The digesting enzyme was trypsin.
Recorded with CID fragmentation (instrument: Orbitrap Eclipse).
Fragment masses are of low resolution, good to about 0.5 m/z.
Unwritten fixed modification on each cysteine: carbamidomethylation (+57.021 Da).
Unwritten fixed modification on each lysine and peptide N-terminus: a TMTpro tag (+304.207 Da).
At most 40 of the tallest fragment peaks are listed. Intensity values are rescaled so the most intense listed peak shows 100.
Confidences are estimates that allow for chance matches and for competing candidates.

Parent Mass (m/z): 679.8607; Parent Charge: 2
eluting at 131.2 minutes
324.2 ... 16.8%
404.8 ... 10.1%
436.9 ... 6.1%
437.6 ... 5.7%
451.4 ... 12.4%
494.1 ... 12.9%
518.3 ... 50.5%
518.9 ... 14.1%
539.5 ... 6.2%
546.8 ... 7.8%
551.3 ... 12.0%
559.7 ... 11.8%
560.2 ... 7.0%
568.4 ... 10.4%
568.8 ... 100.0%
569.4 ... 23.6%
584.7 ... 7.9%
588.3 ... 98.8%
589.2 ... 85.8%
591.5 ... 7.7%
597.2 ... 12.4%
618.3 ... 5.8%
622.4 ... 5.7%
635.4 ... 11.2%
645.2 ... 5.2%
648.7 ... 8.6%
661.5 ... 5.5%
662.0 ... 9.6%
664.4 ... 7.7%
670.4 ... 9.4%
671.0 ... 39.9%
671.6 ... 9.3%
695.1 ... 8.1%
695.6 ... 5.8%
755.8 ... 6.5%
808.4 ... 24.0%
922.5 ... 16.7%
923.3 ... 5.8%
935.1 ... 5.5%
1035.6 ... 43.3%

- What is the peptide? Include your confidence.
  MMQINLTGF
Confidence in the match: high, 99%

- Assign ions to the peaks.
  y3 (324.2); y5 (551.3); y6 (664.4); b3 (695.6); b4 (808.4); b5 (922.5); b6 (1035.6); prec-H2O++ (671.0)

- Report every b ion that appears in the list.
  b3, b4, b5 and b6.

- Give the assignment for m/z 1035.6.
  The annotation at m/z 1035.6 is b6, which stands for the first 6 residues (MMQINL), charge 1+.

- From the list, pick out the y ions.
  y3, y5 and y6.

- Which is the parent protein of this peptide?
  Serine/arginine repetitive matrix protein 1 (Srrm1, Q52KI8), residues 84 to 92.